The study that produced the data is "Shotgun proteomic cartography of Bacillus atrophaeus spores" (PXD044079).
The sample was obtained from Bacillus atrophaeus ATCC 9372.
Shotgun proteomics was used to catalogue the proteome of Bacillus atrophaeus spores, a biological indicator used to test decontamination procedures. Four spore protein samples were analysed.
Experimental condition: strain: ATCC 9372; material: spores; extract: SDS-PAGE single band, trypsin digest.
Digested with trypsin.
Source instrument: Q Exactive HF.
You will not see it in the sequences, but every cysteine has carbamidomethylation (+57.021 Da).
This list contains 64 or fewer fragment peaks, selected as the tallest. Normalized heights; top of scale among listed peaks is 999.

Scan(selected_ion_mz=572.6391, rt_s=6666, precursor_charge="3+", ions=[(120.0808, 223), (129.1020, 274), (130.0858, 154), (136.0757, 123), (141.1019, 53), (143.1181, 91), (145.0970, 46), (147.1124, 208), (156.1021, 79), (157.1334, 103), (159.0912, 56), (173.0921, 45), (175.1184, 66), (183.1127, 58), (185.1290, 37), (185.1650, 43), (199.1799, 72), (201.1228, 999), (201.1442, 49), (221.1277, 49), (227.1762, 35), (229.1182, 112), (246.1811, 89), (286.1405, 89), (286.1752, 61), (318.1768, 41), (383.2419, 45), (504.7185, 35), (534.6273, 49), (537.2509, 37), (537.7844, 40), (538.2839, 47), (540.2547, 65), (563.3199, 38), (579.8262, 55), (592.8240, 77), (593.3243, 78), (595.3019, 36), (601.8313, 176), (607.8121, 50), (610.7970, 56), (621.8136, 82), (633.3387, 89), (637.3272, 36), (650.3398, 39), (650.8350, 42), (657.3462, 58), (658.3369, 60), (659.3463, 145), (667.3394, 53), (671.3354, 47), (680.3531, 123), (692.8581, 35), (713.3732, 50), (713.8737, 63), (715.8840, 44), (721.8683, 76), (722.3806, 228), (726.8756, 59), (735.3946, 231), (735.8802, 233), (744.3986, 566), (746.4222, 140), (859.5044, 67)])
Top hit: no peptide assigned